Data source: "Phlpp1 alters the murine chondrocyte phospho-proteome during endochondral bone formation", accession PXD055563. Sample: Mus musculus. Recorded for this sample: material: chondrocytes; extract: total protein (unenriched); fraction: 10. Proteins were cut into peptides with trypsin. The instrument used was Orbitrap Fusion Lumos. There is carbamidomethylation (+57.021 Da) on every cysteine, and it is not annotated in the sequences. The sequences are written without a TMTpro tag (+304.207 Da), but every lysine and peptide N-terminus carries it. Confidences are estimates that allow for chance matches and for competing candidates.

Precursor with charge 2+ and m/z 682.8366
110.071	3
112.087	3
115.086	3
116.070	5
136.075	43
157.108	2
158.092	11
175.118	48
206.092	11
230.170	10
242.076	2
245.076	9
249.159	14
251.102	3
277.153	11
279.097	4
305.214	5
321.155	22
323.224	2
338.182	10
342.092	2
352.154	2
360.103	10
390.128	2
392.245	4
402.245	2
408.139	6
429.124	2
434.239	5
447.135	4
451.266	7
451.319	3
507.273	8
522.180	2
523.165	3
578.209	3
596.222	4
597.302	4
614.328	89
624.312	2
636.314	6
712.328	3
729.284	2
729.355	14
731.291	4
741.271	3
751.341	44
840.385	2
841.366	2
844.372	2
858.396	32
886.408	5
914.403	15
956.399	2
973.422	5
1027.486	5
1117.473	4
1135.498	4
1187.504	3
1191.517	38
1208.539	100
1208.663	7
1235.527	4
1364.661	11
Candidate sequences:
- SDEDYLYR (99%)
Molecular formula: C54[13C]7H90N12[15N]2O21
Intensity explained: 67%
Protein: NADPH--cytochrome P450 reductase (Por, P37040)
Organism: Mus musculus
Measured neutral mass: 1363.659 Da
Interpreted peaks:
614.328	y4
175.118	y1
751.341	b4
136.075	imm(Y)
858.396	y6
321.155	y2-NH3
914.403	b5
729.355	y5
249.159	int YL-CO
277.153	int YL
158.092	y1-NH3
1364.661	precursor
360.103	int DED
338.182	y2
245.076	int DE
507.273	b2
451.266	y3
636.314	b3
408.139	int EDY
305.214	cleaved tag
434.239	y3-NH3
886.408	a5
973.422	y7
1027.486	b6
597.302	y4-NH3
279.097	int DY
392.245	b1
712.328	y5-NH3
112.087	imm(R-NH3)
251.102	int DY-CO
523.165	int DEDY
840.385	y6-H2O
841.366	y6-NH3
956.399	y7-NH3
157.108	y1-H2O
342.092	int DED-H2O
390.128	int EDY-H2O